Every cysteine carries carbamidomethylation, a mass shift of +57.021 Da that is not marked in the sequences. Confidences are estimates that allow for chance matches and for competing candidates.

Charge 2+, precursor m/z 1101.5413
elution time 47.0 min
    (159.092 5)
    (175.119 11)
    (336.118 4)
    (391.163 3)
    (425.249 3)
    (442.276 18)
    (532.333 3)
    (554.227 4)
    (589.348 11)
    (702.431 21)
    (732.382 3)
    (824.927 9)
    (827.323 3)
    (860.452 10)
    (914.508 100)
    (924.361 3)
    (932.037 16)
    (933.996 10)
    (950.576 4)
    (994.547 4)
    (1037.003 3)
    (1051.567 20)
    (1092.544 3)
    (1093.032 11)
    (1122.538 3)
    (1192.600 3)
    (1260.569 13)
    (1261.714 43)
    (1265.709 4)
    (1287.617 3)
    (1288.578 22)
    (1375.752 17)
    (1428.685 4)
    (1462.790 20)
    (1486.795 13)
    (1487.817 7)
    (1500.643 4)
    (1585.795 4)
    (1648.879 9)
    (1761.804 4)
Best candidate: YGDFAWSNPLHPDIFPGLR (secure, 99%)
Mods: none; Chemical formula: C105H144N26O27; Share of listed intensity explained: 80%; Backbone bonds with an ion: 12 of 18; From protein: Sphingosine-1-phosphate lyase 1 (SGPL1, O95470); Residues: 164-182; Species: Homo sapiens; Precursor neutral mass: 2201.068 Da; Residues whose order the peaks leave open: Y1-D3, P9-L10, P12-D13, P16-L18
Annotation: 914.508 (y(8)), 1261.714 (y(11)), 1288.578 (b(11)), 702.431 (y(6)), 1462.790 (y(13)), 1051.567 (y(9)), 442.276 (y(4)), 1375.752 (y(12)), 589.348 (y(5)), 175.119 (y(1)), 1093.032 (precursor-17(2+)), 933.996 (y(16)(2+)), 860.452 (y(15)(2+)), 1648.879 (y(14)), 824.927 (y(14)(2+)), 159.092 (imm(W)), 554.227 (b(5)), 336.118 (b(3)), 1500.643 (b(13)), 924.361 (b(8)-17), 425.249 (y(4)-17), 827.323 (b(7)), 1092.544 (precursor-18(2+)), 391.163 (GDFA internal)

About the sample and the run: Sampled organism(s): Homo sapiens. Fragmentation by HCD.